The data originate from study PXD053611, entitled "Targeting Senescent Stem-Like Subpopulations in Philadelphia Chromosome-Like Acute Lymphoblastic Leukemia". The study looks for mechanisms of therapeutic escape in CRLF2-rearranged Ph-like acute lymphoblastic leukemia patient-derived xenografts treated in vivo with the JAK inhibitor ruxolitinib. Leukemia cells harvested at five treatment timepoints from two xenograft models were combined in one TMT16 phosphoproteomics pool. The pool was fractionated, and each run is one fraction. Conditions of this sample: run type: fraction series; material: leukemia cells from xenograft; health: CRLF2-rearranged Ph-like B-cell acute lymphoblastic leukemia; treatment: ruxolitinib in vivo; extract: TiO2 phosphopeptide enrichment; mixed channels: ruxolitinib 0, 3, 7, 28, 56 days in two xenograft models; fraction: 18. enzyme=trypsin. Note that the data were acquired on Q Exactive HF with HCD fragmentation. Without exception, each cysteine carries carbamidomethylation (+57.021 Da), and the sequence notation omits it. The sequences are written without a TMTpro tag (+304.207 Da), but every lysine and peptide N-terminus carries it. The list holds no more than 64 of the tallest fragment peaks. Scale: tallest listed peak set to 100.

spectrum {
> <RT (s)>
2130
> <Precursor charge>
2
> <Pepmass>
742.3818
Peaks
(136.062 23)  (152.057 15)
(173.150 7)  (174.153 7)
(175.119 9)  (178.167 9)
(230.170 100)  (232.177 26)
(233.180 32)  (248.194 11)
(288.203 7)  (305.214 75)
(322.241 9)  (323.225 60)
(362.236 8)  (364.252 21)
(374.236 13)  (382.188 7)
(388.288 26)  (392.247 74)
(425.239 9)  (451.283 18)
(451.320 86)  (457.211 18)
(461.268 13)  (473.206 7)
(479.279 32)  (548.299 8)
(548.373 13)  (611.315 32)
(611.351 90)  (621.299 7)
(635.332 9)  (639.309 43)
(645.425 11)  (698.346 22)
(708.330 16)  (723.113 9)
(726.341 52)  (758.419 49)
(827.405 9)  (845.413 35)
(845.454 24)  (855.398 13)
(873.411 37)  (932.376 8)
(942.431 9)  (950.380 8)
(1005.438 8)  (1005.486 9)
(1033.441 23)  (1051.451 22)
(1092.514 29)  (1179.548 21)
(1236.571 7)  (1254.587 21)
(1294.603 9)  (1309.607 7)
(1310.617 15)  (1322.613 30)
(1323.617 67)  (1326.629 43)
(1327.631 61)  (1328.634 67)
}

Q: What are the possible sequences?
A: SSCSFCK - 99%

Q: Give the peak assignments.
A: y2 = 611.351; y1 = 451.320; cleaved tag = 305.214; b1 = 392.247; b4 = 726.341; y3 = 758.419; b3 = 639.309; b5 = 873.411; a5 = 845.413; b2 = 479.279; a3 = 611.315; y6 = 1092.514; y4 = 845.454; b6 = 1033.441; a4 = 698.346; a1 = 364.252; a2 = 451.283; b4-H2O = 708.330; b2-H2O = 461.268; b5-H2O = 855.398; y5 = 1005.486; b3-H2O = 621.299

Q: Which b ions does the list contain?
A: b1, b2, b3, b4, b5 and b6.